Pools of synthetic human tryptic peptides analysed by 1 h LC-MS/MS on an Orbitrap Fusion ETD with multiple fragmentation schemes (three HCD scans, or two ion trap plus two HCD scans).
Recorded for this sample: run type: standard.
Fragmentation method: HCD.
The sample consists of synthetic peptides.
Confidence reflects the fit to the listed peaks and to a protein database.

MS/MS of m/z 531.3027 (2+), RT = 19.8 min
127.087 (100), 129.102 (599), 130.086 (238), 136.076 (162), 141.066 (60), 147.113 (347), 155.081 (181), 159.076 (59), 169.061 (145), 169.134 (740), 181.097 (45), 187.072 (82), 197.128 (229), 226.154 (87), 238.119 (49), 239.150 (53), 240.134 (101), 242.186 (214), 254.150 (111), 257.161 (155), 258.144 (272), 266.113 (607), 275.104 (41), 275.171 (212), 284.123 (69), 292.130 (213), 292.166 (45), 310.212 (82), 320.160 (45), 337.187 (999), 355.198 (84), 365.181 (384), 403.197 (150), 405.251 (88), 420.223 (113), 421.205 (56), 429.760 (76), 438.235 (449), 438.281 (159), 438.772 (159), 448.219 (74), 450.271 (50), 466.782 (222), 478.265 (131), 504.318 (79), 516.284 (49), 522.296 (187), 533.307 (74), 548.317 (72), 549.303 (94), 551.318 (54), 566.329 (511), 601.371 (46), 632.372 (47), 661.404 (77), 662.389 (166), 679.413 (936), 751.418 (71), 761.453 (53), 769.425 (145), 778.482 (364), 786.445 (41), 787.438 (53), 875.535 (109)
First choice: EGPVLKYQK, probability 99%
Modified residues: none
Elemental formula: C49H80N12O14
Monoisotopic mass: 1060.5917 Da
Precursor mass error: -0.8 ppm
Explained intensity: 79%
Neutral mass: 1060.591 Da
Stretches of unproven order: none
Fragment matches:
* 147.113 = y1
* 275.171 = y2
* 438.235 = y3
* 566.329 = y4
* 679.413 = y5
* 778.482 = y6
* 875.535 = y7
* 466.782 = y8++
* 187.072 = b2
* 284.123 = b3
* 787.438 = b7
* 129.102 = y1-H2O
* 130.086 = y1-NH3
* 257.161 = y2-H2O
* 258.144 = y2-NH3
* 420.223 = y3-H2O
* 421.205 = y3-NH3
* 548.317 = y4-H2O
* 549.303 = y4-NH3
* 662.389 = y5-NH3
* 761.453 = y6-NH3
* 429.760 = y7-NH3++
* 169.061 = b2-H2O
* 266.113 = b3-H2O
* 365.181 = b4-H2O
* 478.265 = b5-H2O
* 769.425 = b7-H2O
* 159.076 = a2
* 522.296 = p-H2O++
* 127.087 = int(GP-CO)
* 155.081 = int(GP)
* 169.134 = int(PV-CO)
* 197.128 = int(PV)
* 242.186 = int(LK)
* 254.150 = int(GPV)
* 292.130 = int(YQ)
* 292.166 = int(KY)
* 310.212 = int(PVL)
* 405.251 = int(LKY)
* 504.318 = int(VLKY)
* 533.307 = int(LKYQ)
* 601.371 = int(PVLKY)
* 136.076 = Imm-Y